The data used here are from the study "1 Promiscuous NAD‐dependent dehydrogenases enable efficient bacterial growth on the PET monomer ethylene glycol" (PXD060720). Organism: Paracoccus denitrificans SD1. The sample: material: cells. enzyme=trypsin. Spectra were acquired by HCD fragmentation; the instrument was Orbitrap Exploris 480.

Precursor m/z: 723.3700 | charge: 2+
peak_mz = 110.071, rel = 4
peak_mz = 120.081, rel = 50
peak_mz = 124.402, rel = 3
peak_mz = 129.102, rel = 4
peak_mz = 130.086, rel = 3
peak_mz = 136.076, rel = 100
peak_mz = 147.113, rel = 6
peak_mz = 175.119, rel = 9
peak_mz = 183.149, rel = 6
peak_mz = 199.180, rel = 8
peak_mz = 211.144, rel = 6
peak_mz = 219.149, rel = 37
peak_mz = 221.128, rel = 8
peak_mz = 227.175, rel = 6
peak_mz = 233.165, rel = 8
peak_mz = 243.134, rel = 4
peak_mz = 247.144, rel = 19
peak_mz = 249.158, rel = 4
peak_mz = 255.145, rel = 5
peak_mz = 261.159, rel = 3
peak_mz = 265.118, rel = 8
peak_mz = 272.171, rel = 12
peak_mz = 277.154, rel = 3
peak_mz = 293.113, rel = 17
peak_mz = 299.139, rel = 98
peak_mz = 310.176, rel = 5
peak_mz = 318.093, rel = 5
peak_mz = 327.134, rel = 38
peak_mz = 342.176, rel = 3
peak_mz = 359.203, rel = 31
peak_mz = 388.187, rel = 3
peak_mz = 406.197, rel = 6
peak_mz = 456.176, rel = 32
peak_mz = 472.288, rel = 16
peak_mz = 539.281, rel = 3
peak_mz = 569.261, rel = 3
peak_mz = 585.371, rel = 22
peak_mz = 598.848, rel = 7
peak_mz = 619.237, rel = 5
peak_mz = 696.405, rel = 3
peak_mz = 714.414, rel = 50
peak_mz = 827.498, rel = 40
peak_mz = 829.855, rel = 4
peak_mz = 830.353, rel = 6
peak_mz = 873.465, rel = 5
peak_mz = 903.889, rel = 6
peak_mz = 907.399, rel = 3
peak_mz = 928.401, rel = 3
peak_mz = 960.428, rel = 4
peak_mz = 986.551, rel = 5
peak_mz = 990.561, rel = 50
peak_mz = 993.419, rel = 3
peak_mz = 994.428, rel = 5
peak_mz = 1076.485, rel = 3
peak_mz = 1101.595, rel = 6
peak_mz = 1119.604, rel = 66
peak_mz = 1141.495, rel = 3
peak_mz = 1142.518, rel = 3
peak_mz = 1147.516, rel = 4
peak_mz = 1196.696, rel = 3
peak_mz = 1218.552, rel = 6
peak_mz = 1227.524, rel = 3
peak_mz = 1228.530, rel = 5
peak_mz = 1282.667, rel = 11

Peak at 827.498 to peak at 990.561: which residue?
For a gap of 163.063, the match is tyrosine (Y), with residue mass 163.063.

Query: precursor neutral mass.
1444.725 Da. Working: subtract the proton mass 1.00728 from the m/z, then multiply by 2.

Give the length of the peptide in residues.
11 amino acid residues.

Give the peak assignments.
y1 = 175.119, y2 = 272.171, y3 = 359.203, y4 = 472.288, y5 = 585.371, y6 = 714.414, y7 = 827.498, y8 = 990.561, y9 = 1119.604, y10 = 1282.667, b2 = 327.134, b3 = 456.176, b4 = 619.237, y2-17 = 255.145, y3-17 = 342.176, y6-18 = 696.405, y9-18 = 1101.595, a2 = 299.139, internal LL-28 = 199.180, internal LL = 227.175, internal IE = 243.134, internal YI-28 = 249.158, internal YE-28 = 265.118, internal YI = 277.154, internal YE = 293.113, internal EYI-18 = 388.187, internal EYI = 406.197, internal YEYI = 569.261, Imm-Y = 136.076

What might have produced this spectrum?
YYEYIELLSPR
How sure: 99%

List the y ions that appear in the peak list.
y1, y2, y3, y4, y5, y6, y7, y8, y9 and y10.

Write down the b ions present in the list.
b2, b3 and b4.

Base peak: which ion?
m/z 136.076 is identified as Imm-Y, representing the immonium ion of tyrosine.

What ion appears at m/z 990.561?
m/z 990.561 is labelled y8, which refers to the last 8 residues (YIELLSPR), charge 1+.